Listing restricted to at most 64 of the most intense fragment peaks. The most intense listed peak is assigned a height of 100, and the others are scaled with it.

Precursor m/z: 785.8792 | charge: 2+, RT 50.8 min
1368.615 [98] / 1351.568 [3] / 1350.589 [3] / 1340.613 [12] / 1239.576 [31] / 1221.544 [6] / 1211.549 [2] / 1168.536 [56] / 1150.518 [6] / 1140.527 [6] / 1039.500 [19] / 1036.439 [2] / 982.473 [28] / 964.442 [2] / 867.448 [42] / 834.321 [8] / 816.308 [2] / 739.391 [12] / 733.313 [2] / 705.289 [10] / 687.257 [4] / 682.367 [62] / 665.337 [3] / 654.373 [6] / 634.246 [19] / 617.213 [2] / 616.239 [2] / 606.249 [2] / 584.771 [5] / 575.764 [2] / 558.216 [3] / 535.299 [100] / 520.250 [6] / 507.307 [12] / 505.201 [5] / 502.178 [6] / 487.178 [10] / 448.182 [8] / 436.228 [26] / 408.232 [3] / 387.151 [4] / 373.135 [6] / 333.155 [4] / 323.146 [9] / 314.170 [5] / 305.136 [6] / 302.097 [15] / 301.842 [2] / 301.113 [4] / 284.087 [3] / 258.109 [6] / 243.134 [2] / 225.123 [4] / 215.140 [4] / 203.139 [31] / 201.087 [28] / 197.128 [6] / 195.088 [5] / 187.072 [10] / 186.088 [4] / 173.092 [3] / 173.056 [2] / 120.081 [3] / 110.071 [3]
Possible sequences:
1) HGQLVFGQDGEAEIA, probability 0.99
Mods: none | Calculated monoisotopic mass: 1569.7423 Da | Mass error: +1.0 ppm | Backbone bonds with an ion: 12 of 14 | Protein match: Carbonic anhydrase (cas1, C1L335) | Location: 217-231 | Observed mass: 1569.744 Da
Ions assigned: 203.139 -> y2; 195.088 -> b2; 323.146 -> b3; 436.228 -> b4; 535.299 -> b5; 682.367 -> b6; 739.391 -> b7; 867.448 -> b8; 982.473 -> b9; 1039.500 -> b10; 520.250 -> b10++; 1168.536 -> b11; 584.771 -> b11++; 1239.576 -> b12; 1368.615 -> b13; 314.170 -> y3-H2O; 305.136 -> b3-H2O; 665.337 -> b6-NH3; 1150.518 -> b11-H2O; 575.764 -> b11-H2O++; 408.232 -> a4; 507.307 -> a5; 654.373 -> a6; 1340.613 -> a13; 173.056 -> int DG; 173.092 -> int EA-CO; 186.088 -> int GQ; 187.072 -> int GE; 201.087 -> int EA; 215.140 -> int EI-CO; 225.123 -> int EI-H2O; 243.134 -> int EI; 258.109 -> int GEA; 284.087 -> int DGE-H2O; 301.113 -> int GQD; 302.097 -> int DGE; 333.155 -> int FGQ; 373.135 -> int DGEA; 387.151 -> int GEAE; 448.182 -> int FGQD; 110.071 -> immonium H; 120.081 -> immonium F

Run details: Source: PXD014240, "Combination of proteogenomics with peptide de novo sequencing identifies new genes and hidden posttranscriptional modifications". The sample was prepared from Sordaria macrospora. Digestion protease: trypsin.